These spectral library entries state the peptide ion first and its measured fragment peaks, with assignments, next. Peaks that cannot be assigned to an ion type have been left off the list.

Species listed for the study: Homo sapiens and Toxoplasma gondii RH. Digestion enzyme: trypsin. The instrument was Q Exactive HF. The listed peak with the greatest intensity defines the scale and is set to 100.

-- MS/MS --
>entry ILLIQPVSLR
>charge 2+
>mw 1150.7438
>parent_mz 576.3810
175.119  5 y(1)
199.181  13 a(2)
201.124  1 int. SL
227.176  17 b(2)
242.151  3 int. IQ
288.205  1 y(2)
340.260  7 b(3)
341.208  4 y(6)-18^2
355.236  2 int. LIQ
474.304  1 y(4)
554.330  6 y(5)-17
571.357  66 y(5)
682.393  16 y(6)-17
699.415  57 y(6)
812.501  72 y(7)
925.586  100 y(8)
Match confidence: 0.99

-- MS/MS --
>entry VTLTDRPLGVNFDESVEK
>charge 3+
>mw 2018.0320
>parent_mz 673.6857
120.081  6 Imm-F
129.103  7 y(1)-18
147.113  5 y(1)
173.129  9 a(2)
201.124  13 b(2)
258.144  11 y(2)-18
276.156  10 y(2)
375.223  7 y(3)
462.254  13 y(4)
482.274  8 int. DRPL
486.264  4 int. LTDR
553.268  12 y(10)-18^2
573.283  9 y(5)-18
591.301  26 y(5)
706.329  22 y(6)
745.381  15 y(13)^2
802.905  6 y(14)^2
853.421  100 y(15)^2
901.435  12 y(16)-17^2
909.967  87 y(16)^2
953.552  43 b(9)
960.486  53 y(17)^2
967.445  37 y(8)
1123.523  21 y(10)
Match confidence: 0.99